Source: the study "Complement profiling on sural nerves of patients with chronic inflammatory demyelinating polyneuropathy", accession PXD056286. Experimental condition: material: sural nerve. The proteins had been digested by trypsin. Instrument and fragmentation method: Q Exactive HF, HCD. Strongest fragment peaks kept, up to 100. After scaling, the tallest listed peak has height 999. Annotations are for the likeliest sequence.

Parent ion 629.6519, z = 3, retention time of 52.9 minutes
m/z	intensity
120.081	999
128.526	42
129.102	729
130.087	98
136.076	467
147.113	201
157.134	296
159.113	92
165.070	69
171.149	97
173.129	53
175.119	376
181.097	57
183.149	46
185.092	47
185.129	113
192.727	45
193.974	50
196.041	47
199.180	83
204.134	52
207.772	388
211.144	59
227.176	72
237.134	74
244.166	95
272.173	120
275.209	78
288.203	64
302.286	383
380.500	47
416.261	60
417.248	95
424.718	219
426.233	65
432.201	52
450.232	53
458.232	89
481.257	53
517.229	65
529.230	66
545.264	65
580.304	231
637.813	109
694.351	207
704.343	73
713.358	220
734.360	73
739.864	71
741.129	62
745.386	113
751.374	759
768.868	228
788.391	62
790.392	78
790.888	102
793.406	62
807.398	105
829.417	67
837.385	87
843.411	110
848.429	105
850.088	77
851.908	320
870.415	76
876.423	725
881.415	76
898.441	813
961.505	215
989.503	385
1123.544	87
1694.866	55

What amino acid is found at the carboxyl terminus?
R, that is, arginine.

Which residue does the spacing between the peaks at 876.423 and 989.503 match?
The difference is 113.080, which corresponds to leucine or isoleucine (L/I), residue mass 113.084.

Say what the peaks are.
175.12 [y1 +R], 417.25 [y3 +IE], 580.30 [y4 +Y], 694.35 [y5 +N], 751.37 [y6 +G], 898.44 [y7 +F], 851.91 [y13^2], 185.13 [b2 +AL], 713.36 [b6], 876.42 [b7 +Y], 989.50 [b8 +I], 881.42 [y7-NH3], 157.13 [a2], 848.43 [a7], 961.51 [a8], 120.08 [imm F], 136.08 [imm Y]

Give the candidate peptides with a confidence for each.
1) ALQERDYIFGNYIER: near certain, 99%